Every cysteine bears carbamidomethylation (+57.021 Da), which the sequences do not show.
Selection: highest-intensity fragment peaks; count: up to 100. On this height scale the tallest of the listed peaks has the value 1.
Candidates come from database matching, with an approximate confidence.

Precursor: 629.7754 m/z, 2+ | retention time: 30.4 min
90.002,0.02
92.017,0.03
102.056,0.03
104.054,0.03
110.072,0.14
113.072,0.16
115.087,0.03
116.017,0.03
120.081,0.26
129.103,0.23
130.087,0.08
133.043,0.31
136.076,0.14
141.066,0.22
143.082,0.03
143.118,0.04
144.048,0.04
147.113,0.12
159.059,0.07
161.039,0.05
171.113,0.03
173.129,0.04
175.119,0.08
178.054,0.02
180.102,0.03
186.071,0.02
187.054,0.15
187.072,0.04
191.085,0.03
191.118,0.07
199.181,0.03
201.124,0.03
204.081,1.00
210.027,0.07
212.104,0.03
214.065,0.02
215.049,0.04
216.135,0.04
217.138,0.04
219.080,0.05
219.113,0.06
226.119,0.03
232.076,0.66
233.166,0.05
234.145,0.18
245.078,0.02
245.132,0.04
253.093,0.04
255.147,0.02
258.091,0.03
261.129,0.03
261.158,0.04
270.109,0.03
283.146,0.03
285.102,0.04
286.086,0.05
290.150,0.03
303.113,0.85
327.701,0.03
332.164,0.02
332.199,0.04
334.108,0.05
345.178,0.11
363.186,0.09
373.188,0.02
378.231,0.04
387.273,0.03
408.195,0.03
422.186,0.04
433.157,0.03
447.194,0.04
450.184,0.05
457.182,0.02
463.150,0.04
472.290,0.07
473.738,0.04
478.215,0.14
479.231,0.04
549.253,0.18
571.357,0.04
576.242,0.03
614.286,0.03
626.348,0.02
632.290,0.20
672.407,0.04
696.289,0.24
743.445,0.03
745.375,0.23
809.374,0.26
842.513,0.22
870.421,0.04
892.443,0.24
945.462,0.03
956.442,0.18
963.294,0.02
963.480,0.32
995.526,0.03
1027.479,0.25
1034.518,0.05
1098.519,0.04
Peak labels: 147.113 is y1 +K, 234.145 is y2 +S, 363.186 is y3 +E, 478.215 is y4 +D, 549.253 is y5 +A, 696.289 is y6 +M[Oxidation], 809.374 is y7 +L, 956.442 is y8 +F, 1027.479 is y9 +A, 1098.519 is y10 +A, 232.076 is b2 +CA, 303.113 is b3 +A, 450.184 is b4 +F, 129.103 is y1-H2O, 130.087 is y1-NH3, 216.135 is y2-H2O, 345.178 is y3-H2O, 632.290 is y6-CH4SO, 745.375 is y7-CH4SO, 892.443 is y8-CH4SO, 963.480 is y9-CH4SO, 1034.518 is y10-CH4SO, 214.065 is b2-H2O, 285.102 is b3-H2O, 133.043 is a1, 204.081 is a2, 422.186 is a4, 115.087 is internal-AA-CO, 143.082 is internal-AA, 187.072 is internal-AD, 191.085 is internal-M[Oxidation]A-CO, 191.118 is internal-AF-CO, 219.080 is internal-M[Oxidation]A, 219.113 is internal-AF, 233.166 is internal-FL-CO, 245.078 is internal-DE, 261.129 is internal-LM[Oxidation], 261.158 is internal-FL, 290.150 is internal-AAF, 332.164 is internal-LM[Oxidation]A, 332.199 is internal-AFL, 334.108 is internal-M[Oxidation]AD, 408.195 is internal-FLM[Oxidation], 447.194 is internal-LM[Oxidation]AD, 463.150 is internal-M[Oxidation]ADE, 479.231 is internal-AFLM[Oxidation], 102.056 is imm E, 104.054 is imm M, 120.081 is imm F
Top hit: CAAFLM[Oxidation]ADESK
Conf.: 0.99
Competing matches: none
Mods: oxidation on M6 | Molecular formula: C52H83N13O19S2 | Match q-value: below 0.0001 | Protein's organism: Gibberella zeae | Precursor neutral mass: 1257.536 Da

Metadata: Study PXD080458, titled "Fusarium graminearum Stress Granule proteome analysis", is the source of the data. Material from Fusarium graminearum was analysed. Sample details: extract: stress granule-enriched fraction. The protein sample was treated with trypsin for digestion. The measurements were made on Q Exactive.